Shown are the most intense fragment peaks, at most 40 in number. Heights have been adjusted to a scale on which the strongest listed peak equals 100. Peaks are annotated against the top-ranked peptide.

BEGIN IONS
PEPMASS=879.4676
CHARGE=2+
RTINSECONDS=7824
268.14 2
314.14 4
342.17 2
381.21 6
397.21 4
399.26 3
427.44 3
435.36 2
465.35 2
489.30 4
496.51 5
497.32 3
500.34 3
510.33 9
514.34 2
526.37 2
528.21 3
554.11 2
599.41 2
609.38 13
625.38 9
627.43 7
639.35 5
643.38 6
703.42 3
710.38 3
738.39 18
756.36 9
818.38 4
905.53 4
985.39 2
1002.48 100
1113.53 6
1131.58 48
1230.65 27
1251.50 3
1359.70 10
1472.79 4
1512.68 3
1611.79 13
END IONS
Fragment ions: y4 489.30; y6 +TI 703.42; y7 +D 818.38; y8 +S 905.53; y9 +P 1002.48; y10 +E 1131.58; y11 +V 1230.65; y12 +E 1359.70; y13 +L 1472.79; b4 399.26; b5 +E 528.21; b6 +V 627.43; b7 +E 756.36; b14 1512.68; b15 +V 1611.79; y3-H2O 342.17; y10-H2O 1113.53; b3-H2O 268.14; b4-H2O 381.21; b5-H2O 510.33; b6-H2O 609.38; b7-H2O 738.39; a5 500.34; a6 599.41
Top candidate: TIALEVEPSDTIENVK (almost certain)
Elemental formula: C76H128N18O29
Calculated monoisotopic mass: 1756.9095 Da
Intensity explained: 84%
Bond coverage: 11 of 15
Order taken from the database: T1-A3, T11-I12, E13-N14

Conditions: This one is from Leishmania donovani. Sample conditions: strain: HU3; material: promastigote cells; time: mid-logarithmic growth phase; medium: RPMI with 10% fetal bovine serum and hemin. Peptides were generated by digestion with trypsin. Instrument for these spectra: LTQ Orbitrap Velos. Fragments were measured at unit resolution, so match them within 0.5 m/z.